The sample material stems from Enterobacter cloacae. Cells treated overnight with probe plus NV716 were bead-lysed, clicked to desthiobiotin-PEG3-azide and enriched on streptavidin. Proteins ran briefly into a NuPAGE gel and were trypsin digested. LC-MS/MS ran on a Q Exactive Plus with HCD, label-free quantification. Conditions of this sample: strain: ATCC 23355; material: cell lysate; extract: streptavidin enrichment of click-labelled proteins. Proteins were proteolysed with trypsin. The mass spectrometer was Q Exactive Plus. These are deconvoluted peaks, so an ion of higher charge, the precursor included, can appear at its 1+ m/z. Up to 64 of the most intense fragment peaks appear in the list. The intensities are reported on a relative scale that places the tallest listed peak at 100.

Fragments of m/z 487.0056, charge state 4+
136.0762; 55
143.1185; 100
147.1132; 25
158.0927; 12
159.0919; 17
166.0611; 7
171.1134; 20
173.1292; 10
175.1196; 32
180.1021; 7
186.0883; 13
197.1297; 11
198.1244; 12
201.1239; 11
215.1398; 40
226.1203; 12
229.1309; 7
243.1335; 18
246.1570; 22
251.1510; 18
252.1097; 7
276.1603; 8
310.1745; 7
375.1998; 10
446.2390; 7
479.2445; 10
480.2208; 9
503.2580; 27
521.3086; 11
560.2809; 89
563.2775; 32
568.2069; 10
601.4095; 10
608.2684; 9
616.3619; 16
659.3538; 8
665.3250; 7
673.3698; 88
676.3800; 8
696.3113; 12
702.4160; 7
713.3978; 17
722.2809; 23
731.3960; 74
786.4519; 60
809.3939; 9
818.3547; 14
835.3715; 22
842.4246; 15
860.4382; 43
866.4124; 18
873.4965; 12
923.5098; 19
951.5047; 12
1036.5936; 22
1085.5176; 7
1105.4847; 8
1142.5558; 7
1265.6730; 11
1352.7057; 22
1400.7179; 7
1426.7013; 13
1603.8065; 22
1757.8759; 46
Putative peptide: GLK[Carbamyl]GGHSGGDIHLGLGNANK
Assignment confidence: moderate
Next best: none
Annotation: {"y1": 147.1132, "y4": 446.2390, "y5": 503.2580, "y7": 673.3698, "y8": 786.4519, "y9": 923.5098, "y10": 1036.5936, "y13": 1265.6730, "y14": 1352.7057, "y17": 1603.8065, "b2": 171.1134, "y18-NH3": 1757.8759, "b12-NH3": 1142.5558, "a2": 143.1185, "int. GGH": 252.1097}